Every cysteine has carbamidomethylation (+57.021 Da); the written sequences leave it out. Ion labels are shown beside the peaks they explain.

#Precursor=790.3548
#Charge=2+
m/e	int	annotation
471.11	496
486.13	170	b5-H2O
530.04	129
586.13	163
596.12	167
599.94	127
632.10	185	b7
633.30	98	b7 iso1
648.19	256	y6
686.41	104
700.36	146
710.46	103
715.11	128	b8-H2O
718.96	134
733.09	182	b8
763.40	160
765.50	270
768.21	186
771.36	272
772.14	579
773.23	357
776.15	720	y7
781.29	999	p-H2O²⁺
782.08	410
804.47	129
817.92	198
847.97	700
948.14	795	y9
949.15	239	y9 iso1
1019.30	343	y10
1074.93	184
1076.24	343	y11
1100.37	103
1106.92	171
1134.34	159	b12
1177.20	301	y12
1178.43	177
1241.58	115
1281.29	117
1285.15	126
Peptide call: AAMETGATAQSDAEAR, 0.99
Chemical formula: C61H102N20O27S; Precursor mass error: +0.4 ppm; Intensity explained: 46%; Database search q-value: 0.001; Protein: DUF1995 domain-containing protein (KP509_04G069900, A0A8T2V0B2); Protein positions: 60-75

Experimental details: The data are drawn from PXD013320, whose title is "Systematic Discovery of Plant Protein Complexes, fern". Sample: Ceratopteris richardii. Proteolysis: trypsin. Spectrometer: Orbitrap Fusion. Fragments were measured at unit resolution, so match them within 0.5 m/z.